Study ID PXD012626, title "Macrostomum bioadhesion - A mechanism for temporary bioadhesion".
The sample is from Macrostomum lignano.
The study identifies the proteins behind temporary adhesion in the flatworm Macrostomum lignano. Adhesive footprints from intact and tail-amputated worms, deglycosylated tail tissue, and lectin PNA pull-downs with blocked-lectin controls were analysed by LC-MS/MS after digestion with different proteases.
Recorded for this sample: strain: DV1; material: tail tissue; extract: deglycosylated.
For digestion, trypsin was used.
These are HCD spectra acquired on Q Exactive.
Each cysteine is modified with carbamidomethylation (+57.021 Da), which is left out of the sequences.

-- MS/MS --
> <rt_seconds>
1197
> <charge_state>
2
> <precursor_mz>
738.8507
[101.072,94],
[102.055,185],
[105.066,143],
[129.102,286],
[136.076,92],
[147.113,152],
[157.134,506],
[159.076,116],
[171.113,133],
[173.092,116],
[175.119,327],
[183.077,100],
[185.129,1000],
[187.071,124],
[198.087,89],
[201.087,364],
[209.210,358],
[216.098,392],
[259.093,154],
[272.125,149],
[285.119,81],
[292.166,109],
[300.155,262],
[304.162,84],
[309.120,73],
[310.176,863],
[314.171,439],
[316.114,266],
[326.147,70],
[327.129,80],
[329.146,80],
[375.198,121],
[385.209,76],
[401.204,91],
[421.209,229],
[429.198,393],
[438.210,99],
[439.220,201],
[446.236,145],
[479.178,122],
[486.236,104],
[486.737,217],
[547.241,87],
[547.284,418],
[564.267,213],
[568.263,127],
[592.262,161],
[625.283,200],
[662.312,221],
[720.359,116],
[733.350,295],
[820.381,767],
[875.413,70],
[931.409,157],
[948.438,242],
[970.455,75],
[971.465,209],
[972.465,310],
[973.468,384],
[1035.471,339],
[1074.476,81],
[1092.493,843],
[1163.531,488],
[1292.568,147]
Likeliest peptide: LAEAGSQSADTAAER
Reliability: 99%
Modifications: none
Formula: C58H97N19O26
Theoretical neutral mass: 1475.6852 Da
Mass error: +1.1 ppm
Explained intensity: 57%
Bonds covered: 13 of 14
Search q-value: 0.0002
Precursor neutral mass: 1475.687 Da
Stretches of unproven order: L1-A2
Peak annotations:
101.072,Q immonium
102.055,E immonium
157.134,a(2)+
159.076,internal SA
173.092,internal TA
175.119,y(1)+
183.077,internal AE-H2O
185.129,b(2)+
187.071,internal AD
198.087,internal SQ-H2O
201.087,internal AE
216.098,internal SQ
272.125,internal AEA
304.162,y(2)+
314.171,b(3)+
329.146,internal AEAG
375.198,y(3)+
385.209,b(4)+
446.236,y(4)+
547.284,y(5)+
662.312,y(6)+
733.350,y(7)+
820.381,y(8)+
931.409,y(9)-NH3+
948.438,y(9)+
1035.471,y(10)+
1074.476,y(11)-H2O+
1092.493,y(11)+
1163.531,y(12)+
1292.568,y(13)+